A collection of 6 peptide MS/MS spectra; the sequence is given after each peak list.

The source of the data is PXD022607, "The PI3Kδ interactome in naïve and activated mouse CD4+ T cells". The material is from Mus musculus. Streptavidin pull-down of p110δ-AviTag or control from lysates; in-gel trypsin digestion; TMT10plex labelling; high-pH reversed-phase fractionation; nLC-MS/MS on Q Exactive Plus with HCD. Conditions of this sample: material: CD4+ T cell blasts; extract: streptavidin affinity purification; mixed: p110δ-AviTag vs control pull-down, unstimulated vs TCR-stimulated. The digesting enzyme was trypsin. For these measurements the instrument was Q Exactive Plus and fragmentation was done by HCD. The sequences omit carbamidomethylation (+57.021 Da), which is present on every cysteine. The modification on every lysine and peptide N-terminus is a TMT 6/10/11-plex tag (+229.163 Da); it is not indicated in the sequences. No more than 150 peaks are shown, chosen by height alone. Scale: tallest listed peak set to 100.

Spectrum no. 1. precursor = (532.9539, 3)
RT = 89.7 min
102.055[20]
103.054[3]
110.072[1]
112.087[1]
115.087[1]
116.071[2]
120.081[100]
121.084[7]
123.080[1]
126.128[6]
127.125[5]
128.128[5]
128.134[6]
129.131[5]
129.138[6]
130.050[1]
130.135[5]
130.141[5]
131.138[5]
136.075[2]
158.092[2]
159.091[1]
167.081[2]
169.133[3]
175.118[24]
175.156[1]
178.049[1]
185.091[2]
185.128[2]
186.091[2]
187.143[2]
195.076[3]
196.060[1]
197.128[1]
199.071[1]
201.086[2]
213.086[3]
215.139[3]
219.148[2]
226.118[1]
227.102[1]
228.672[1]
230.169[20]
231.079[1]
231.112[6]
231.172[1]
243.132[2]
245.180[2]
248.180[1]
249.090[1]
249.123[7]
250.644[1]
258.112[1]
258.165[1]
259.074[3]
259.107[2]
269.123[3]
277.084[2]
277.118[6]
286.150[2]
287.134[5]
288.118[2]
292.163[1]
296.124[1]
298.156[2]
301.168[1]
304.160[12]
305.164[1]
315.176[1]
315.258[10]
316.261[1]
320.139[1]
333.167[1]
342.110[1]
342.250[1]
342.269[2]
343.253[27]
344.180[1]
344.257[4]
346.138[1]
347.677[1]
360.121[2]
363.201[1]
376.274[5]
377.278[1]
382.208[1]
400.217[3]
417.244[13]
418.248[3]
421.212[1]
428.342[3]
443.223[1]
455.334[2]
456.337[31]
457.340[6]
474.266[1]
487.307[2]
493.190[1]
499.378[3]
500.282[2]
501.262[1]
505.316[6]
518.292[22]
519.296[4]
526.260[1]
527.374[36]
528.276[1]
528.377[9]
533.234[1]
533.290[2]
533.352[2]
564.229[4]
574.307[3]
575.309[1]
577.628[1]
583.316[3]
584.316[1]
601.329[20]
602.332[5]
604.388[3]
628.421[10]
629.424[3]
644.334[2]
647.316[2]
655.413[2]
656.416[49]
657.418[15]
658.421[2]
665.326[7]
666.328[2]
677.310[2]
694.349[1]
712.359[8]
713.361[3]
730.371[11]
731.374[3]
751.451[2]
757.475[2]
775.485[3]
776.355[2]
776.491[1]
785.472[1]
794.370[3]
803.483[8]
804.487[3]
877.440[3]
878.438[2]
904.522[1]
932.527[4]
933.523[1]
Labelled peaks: 102.055 (immonium E), 112.087 (immonium R-NH3), 120.081 (immonium F), 121.084 (immonium F isotope), 126.128 (reporter), 127.125 (reporter), 128.128 (reporter), 128.134 (reporter), 129.131 (reporter), 129.138 (reporter), 130.135 (reporter), 130.141 (reporter), 131.138 (reporter), 158.092 (y1-NH3), 175.118 (y1), 185.128 (internal LA), 187.143 (internal TL-CO), 197.128 (internal TL-H2O), 201.086 (internal AE), 215.139 (internal TL), 230.169 (tag ion), 231.079 (internal M(ox)T-H2O), 231.172 (tag ion isotope), 243.132 (internal LE), 249.090 (internal M(ox)T), 249.123 (internal EF-CO), 250.644 (y4-H2O²⁺), 259.074 (internal EM(ox)-H2O), 259.107 (internal EF-H2O), 277.084 (internal EM(ox)), 277.118 (internal EF), 286.150 (y2-H2O), 287.134 (y2-NH3), 301.168 (y5-CH4SO²⁺), 304.160 (y2), 305.164 (y2 isotope), 315.258 (a1), 316.261 (a1 isotope), 333.167 (y5²⁺), 343.253 (b1), 344.180 (internal TLE), 344.257 (b1 isotope), 400.217 (y3-NH3), 417.244 (y3), 418.248 (y3 isotope), 428.342 (a2), 456.337 (b2), 457.340 (b2 isotope), 499.378 (a3), 500.282 (y4-H2O), 501.262 (y4-NH3), 518.292 (y4), 519.296 (y4 isotope), 527.374 (b3), 528.377 (b3 isotope), 601.329 (y5-CH4SO), 602.332 (y5-CH4SO isotope), 628.421 (a4), 629.424 (a4 isotope), 647.316 (y5-H2O), 656.416 (b4), 657.418 (b4 isotope), 658.421 (b4 2nd isotope), 665.326 (y5), 666.328 (y5 isotope), 730.371 (y6-CH4SO), 731.374 (y6-CH4SO isotope), 775.485 (a5), 776.355 (y6-H2O), 776.491 (a5 isotope), 785.472 (b5-H2O), 794.370 (y6), 803.483 (b5), 804.487 (b5 isotope), 877.440 (y7-CH4SO), 878.438 (y7-CH4SO isotope), 932.527 (b6), 933.523 (b6 isotope)
Candidates, best first:
1. ILAEFEM(ox)TLER | very high

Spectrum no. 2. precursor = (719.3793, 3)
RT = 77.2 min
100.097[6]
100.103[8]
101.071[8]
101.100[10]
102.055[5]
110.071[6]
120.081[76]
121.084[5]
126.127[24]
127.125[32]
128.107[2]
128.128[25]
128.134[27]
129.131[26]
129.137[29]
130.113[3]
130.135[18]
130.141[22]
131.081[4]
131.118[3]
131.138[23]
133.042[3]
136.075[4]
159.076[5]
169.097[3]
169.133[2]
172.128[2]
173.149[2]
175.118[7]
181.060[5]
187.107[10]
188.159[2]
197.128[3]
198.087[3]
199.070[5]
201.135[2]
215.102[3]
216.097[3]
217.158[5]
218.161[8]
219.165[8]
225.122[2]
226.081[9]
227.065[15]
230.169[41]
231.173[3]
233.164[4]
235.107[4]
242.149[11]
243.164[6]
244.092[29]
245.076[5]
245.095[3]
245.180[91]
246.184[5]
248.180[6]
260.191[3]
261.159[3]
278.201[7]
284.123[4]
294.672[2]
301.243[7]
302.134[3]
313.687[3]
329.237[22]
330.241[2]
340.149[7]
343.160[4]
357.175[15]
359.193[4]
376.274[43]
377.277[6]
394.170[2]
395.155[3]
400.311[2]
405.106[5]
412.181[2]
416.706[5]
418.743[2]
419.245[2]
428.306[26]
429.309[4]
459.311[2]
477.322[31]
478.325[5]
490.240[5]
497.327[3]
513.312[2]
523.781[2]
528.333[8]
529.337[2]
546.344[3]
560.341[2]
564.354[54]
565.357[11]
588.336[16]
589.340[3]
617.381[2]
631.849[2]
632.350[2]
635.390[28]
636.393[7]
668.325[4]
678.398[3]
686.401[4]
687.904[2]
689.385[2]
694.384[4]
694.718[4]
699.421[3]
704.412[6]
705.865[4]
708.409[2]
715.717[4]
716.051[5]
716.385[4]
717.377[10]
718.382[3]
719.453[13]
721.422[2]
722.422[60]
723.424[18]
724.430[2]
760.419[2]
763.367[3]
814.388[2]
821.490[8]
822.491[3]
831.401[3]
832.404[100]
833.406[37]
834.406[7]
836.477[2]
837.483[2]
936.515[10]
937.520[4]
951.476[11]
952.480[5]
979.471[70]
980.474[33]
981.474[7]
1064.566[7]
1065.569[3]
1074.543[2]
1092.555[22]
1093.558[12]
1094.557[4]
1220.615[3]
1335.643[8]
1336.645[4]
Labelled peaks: 101.071 (immonium Q), 102.055 (immonium E), 120.081 (immonium F), 121.084 (immonium F isotope), 126.127 (reporter), 127.125 (reporter), 128.128 (reporter), 128.134 (reporter), 129.131 (reporter), 129.137 (reporter), 130.135 (reporter), 130.141 (reporter), 131.081 (internal SA-CO), 131.138 (reporter), 133.042 (immonium C(cam)), 159.076 (internal SA), 169.097 (internal VS-H2O), 187.107 (internal VS), 215.102 (internal DV), 216.097 (internal QD-CO), 227.065 (internal ED-H2O), 230.169 (tag ion), 231.173 (tag ion isotope), 233.164 (internal FL-CO), 242.149 (internal LQ), 244.092 (internal QD), 245.076 (internal ED), 245.095 (internal QD isotope), 261.159 (internal FL), 284.123 (internal DVS-H2O), 301.243 (a1), 302.134 (internal DVS), 329.237 (b1), 330.241 (b1 isotope), 343.160 (internal QDV), 357.175 (internal LQD), 376.274 (y1), 377.277 (y1 isotope), 400.311 (a2), 405.106 (internal CED), 428.306 (b2), 429.309 (b2 isotope), 459.311 (y2-H2O), 477.322 (y2), 478.325 (y2 isotope), 523.781 (y8-H2O²⁺), 546.344 (y3-H2O), 560.341 (a3), 564.354 (y3), 565.357 (y3 isotope), 588.336 (b3), 589.340 (b3 isotope), 617.381 (y4-H2O), 635.390 (y4), 636.393 (y4 isotope), 689.385 (a4), 704.412 (y5-H2O), 717.377 (b4), 718.382 (b4 isotope), 722.422 (y5), 723.424 (y5 isotope), 724.430 (y5 2nd isotope), 814.388 (b5-H2O), 821.490 (y6), 822.491 (y6 isotope), 832.404 (b5), 833.406 (b5 isotope), 834.406 (b5 2nd isotope), 936.515 (y7), 937.520 (y7 isotope), 951.476 (a6), 952.480 (a6 isotope), 979.471 (b6), 980.474 (b6 isotope), 981.474 (b6 2nd isotope), 1064.566 (y8), 1065.569 (y8 isotope), 1074.543 (b7-H2O), 1092.555 (b7), 1093.558 (b7 isotope), 1094.557 (b7 2nd isotope), 1220.615 (b8), 1335.643 (b9), 1336.645 (b9 isotope)
Candidates, best first:
1. VVCEDFLQDVSASTK | very high

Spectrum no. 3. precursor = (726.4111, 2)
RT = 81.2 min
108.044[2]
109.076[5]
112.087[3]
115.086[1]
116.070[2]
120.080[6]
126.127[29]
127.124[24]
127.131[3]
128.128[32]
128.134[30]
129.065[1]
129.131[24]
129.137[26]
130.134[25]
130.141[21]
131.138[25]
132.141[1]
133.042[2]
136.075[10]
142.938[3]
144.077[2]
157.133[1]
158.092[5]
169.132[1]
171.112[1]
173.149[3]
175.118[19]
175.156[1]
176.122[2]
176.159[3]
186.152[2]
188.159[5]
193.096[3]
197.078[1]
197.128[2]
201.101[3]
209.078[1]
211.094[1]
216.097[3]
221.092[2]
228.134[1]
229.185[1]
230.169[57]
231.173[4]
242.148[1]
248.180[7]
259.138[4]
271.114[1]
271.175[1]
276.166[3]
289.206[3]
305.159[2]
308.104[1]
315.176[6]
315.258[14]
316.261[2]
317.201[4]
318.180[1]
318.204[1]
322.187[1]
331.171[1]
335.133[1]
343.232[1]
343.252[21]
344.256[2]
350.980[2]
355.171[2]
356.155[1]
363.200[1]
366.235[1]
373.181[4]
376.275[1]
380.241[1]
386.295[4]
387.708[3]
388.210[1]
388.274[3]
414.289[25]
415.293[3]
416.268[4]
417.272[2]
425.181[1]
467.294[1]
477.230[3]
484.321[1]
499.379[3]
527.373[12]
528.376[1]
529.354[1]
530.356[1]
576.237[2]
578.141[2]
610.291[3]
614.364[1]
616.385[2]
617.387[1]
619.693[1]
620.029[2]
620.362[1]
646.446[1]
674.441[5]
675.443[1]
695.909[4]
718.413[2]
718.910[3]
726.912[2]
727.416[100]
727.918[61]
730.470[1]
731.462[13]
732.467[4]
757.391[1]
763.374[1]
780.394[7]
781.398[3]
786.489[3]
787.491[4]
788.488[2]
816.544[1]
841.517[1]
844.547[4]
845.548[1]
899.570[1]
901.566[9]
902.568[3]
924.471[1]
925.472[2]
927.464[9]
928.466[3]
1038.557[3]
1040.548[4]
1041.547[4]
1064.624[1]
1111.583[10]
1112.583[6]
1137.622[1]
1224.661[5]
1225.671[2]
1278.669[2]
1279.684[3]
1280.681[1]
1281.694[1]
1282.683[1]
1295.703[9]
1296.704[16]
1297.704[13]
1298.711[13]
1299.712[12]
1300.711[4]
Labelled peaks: 112.087 (immonium R-NH3), 120.080 (immonium F), 126.127 (reporter), 127.124 (reporter), 127.131 (reporter), 128.128 (reporter), 128.134 (reporter), 129.131 (reporter), 129.137 (reporter), 130.134 (reporter), 130.141 (reporter), 131.138 (reporter), 132.141 (reporter isotope), 133.042 (immonium C(cam)), 158.092 (y1-NH3), 175.118 (y1), 176.122 (y1 isotope), 230.169 (tag ion), 231.173 (tag ion isotope), 289.206 (a1), 305.159 (y2-NH3), 317.201 (b1), 318.204 (b1 isotope), 322.187 (y2), 388.274 (a2), 416.268 (b2), 417.272 (b2 isotope), 529.354 (b3), 616.385 (b4), 617.387 (b4 isotope), 786.489 (b6), 899.570 (b7)
Candidates, best first:
1. SVLSLGLACFR | high

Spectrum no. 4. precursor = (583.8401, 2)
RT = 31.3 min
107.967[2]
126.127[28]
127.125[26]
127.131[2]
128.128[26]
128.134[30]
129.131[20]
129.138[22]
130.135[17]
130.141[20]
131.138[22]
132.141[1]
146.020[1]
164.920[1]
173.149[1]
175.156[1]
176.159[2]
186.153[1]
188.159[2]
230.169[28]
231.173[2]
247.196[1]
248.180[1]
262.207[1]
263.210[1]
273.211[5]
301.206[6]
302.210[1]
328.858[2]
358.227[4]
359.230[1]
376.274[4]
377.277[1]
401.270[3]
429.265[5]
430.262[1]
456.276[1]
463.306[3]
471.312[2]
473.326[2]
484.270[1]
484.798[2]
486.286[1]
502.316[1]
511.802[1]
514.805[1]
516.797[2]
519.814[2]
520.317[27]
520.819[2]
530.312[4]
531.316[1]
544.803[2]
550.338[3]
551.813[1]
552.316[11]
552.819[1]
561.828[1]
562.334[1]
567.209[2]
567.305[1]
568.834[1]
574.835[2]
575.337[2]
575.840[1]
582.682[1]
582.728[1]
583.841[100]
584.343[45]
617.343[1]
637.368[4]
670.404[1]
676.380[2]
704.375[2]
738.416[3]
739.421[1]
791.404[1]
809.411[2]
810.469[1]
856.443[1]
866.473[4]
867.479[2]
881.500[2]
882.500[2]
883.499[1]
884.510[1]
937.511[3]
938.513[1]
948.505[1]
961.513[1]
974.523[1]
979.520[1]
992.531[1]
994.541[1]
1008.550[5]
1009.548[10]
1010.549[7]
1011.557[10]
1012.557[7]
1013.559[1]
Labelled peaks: 126.127 (reporter), 127.125 (reporter), 127.131 (reporter), 128.128 (reporter), 128.134 (reporter), 129.131 (reporter), 129.138 (reporter), 130.135 (reporter), 130.141 (reporter), 131.138 (reporter), 132.141 (reporter isotope), 230.169 (tag ion), 231.173 (tag ion isotope), 273.211 (a1), 301.206 (b1), 302.210 (b1 isotope), 358.227 (b2), 359.230 (b2 isotope), 376.274 (y1), 377.277 (y1 isotope), 401.270 (a3), 429.265 (b3), 463.306 (y2), 502.316 (a4), 530.312 (b4), 531.316 (b4 isotope), 550.338 (y3), 574.835 (precursor-H2O²⁺), 575.337 (precursor-H2O²⁺ isotope), 575.840 (precursor-H2O²⁺ 2nd isotope), 583.841 (precursor²⁺), 584.343 (precursor²⁺ isotope), 617.343 (b5), 637.368 (y4), 676.380 (a6), 704.375 (b6), 738.416 (y5), 739.421 (y5 isotope), 791.404 (b7), 866.473 (y7), 867.479 (y7 isotope)
Candidates, best first:
1. AGATSSSK | very high

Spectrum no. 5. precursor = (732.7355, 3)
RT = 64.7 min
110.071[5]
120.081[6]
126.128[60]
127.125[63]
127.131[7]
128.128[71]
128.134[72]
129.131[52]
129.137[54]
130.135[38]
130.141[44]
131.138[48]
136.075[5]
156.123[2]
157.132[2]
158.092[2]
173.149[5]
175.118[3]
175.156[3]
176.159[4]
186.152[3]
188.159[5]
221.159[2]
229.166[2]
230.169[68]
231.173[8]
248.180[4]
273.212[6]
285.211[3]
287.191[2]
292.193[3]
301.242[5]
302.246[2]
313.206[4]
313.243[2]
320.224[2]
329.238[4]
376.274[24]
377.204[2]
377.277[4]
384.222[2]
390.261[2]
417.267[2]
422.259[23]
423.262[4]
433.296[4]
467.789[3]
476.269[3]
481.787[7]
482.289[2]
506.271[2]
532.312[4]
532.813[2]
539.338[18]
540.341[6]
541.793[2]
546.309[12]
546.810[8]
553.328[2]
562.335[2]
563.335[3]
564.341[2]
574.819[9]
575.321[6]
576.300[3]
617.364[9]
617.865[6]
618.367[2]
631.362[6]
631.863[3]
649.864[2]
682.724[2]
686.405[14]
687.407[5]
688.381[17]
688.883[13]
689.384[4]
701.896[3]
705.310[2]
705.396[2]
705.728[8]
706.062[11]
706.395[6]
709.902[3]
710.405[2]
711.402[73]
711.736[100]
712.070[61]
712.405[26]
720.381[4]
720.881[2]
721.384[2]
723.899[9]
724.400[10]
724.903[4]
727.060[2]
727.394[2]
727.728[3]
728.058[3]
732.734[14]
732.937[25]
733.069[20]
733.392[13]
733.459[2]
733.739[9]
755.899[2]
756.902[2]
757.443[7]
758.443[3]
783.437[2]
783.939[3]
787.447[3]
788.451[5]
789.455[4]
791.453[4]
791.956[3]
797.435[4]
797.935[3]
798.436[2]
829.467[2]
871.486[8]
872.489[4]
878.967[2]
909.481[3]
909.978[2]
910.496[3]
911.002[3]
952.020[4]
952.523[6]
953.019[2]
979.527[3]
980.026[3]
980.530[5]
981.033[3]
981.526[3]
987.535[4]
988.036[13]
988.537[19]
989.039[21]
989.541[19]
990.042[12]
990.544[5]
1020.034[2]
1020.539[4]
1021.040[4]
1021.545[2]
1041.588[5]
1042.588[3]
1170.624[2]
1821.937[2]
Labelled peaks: 120.081 (immonium F), 126.128 (reporter), 127.125 (reporter), 127.131 (reporter), 128.128 (reporter), 128.134 (reporter), 129.131 (reporter), 129.137 (reporter), 130.135 (reporter), 130.141 (reporter), 131.138 (reporter), 136.075 (immonium Y), 230.169 (tag ion), 231.173 (tag ion isotope), 376.274 (y1), 377.204 (b1), 377.277 (y1 isotope), 476.269 (b2-CH4SO), 539.338 (y2), 540.341 (y2 isotope), 686.405 (y3), 687.407 (y3 isotope), 711.402 (precursor-CH4SO³⁺), 711.736 (precursor-CH4SO³⁺ isotope), 712.070 (precursor-CH4SO³⁺ 2nd isotope), 712.405 (precursor-CH4SO³⁺ 3rd isotope), 720.381 (b8²⁺), 720.881 (b8²⁺ isotope), 721.384 (b8²⁺ 2nd isotope), 727.060 (precursor-NH3³⁺), 727.394 (precursor-NH3³⁺ isotope), 727.728 (precursor-NH3³⁺ 2nd isotope), 728.058 (precursor-NH3³⁺ 3rd isotope), 732.734 (precursor³⁺), 733.069 (precursor³⁺ isotope), 755.899 (b9²⁺), 757.443 (y4), 758.443 (y4 isotope), 871.486 (y5), 872.489 (y5 isotope), 910.496 (y11²⁺), 911.002 (y11²⁺ isotope), 1041.588 (y7), 1042.588 (y7 isotope), 1170.624 (y8)
Candidates, best first:
1. M(ox)YKEEGLNAFYK | very high

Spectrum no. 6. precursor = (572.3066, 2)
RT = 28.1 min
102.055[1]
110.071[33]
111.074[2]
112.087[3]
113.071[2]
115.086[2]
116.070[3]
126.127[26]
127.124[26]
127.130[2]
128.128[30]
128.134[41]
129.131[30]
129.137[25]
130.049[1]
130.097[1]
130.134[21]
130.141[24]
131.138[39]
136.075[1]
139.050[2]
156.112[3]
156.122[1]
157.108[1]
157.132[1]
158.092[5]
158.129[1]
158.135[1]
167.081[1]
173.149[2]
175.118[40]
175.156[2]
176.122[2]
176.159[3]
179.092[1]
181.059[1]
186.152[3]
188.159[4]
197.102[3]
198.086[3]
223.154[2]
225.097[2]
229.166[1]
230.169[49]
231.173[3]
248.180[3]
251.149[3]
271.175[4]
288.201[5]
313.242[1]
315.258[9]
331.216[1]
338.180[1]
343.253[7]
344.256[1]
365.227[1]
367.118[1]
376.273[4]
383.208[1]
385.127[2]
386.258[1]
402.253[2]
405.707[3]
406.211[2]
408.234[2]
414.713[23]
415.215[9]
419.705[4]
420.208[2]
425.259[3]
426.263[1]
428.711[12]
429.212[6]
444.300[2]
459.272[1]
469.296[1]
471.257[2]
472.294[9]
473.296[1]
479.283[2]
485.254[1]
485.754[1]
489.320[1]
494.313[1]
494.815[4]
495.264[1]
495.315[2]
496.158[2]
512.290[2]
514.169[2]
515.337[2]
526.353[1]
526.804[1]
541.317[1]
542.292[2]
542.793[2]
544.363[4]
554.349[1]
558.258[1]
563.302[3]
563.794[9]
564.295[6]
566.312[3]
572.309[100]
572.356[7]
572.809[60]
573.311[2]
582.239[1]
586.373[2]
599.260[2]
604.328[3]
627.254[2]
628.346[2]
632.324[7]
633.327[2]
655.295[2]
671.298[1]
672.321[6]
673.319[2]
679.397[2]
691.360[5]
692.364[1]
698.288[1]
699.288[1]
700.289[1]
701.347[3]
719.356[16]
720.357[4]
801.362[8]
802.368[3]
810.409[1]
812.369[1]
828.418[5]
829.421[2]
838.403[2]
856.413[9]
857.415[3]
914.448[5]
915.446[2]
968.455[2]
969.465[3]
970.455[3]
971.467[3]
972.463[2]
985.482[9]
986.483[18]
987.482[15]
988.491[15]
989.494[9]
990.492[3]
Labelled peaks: 102.055 (immonium E), 110.071 (immonium H), 111.074 (immonium H isotope), 112.087 (immonium R-NH3), 126.127 (reporter), 127.124 (reporter), 127.130 (reporter), 128.128 (reporter), 128.134 (reporter), 129.131 (reporter), 129.137 (reporter), 130.134 (reporter), 130.141 (reporter), 131.138 (reporter), 157.108 (y1-H2O), 158.092 (y1-NH3), 175.118 (y1), 176.122 (y1 isotope), 197.102 (internal SH-CO), 223.154 (internal HI-CO), 225.097 (internal SH), 230.169 (tag ion), 231.173 (tag ion isotope), 251.149 (internal HI), 271.175 (y2-NH3), 288.201 (y2), 315.258 (a1), 338.180 (internal SHI), 343.253 (b1), 344.256 (b1 isotope), 367.118 (internal CSH-H2O), 385.127 (internal CSH), 408.234 (y3-NH3), 419.705 (b5-H2O²⁺), 420.208 (b5-H2O²⁺ isotope), 425.259 (y3), 426.263 (y3 isotope), 428.711 (b5²⁺), 429.212 (b5²⁺ isotope), 444.300 (a2), 472.294 (b2), 473.296 (b2 isotope), 485.254 (b6²⁺), 485.754 (b6²⁺ isotope), 495.264 (y4-NH3), 512.290 (y4), 514.169 (internal ECSH), 563.302 (precursor-H2O²⁺), 563.794 (precursor-NH3²⁺), 564.295 (precursor-NH3²⁺ isotope), 572.309 (precursor²⁺), 572.809 (precursor²⁺ isotope), 573.311 (precursor²⁺ 2nd isotope), 604.328 (a3), 632.324 (b3), 633.327 (b3 isotope), 655.295 (y5-NH3), 672.321 (y5), 673.319 (y5 isotope), 691.360 (a4), 692.364 (a4 isotope), 701.347 (b4-H2O), 719.356 (b4), 720.357 (b4 isotope), 801.362 (y6), 802.368 (y6 isotope), 828.418 (a5), 829.421 (a5 isotope), 838.403 (b5-H2O), 856.413 (b5), 857.415 (b5 isotope)
Candidates, best first:
1. IECSHIR | very high